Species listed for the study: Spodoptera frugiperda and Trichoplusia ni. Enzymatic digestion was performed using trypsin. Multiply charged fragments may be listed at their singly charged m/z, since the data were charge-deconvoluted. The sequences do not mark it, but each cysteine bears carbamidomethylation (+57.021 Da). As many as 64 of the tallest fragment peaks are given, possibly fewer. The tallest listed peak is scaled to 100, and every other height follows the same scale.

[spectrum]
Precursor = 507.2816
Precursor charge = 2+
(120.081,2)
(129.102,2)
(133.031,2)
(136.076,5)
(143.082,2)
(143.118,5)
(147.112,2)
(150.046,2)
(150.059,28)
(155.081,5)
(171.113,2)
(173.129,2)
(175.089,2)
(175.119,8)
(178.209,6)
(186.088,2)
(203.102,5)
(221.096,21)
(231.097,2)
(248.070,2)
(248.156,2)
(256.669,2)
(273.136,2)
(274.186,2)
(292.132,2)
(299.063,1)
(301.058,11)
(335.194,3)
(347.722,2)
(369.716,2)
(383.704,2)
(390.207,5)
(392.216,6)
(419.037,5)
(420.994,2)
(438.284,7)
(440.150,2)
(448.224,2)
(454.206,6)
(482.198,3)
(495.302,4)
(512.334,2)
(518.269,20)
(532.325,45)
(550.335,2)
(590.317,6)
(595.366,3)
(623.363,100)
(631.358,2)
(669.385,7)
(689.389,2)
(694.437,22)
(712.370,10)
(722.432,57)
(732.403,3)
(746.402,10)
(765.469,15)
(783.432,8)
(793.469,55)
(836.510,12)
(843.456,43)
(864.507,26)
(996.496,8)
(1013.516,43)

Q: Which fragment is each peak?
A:
int(AA): 143.082
int(LG-CO): 143.118
y1+: 150.059
int(LG): 171.113
int(GQ): 186.088
y2+: 221.096
b5++: 248.156
y3+: 292.132
b4+: 438.284
b5+: 495.302
a6+: 595.366
b6+: 623.363
a7+: 694.437
b7+: 722.432
a8+: 765.469
b8+: 793.469
a9+: 836.510
b9+: 864.507

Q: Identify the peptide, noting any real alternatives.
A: RAPLGQVAAM, almost certain

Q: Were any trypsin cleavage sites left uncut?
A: 1 missed: after R1.

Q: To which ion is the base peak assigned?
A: The ion at m/z 623.363 is b6+, corresponding to the first 6 residues (RAPLGQ), charge 1+.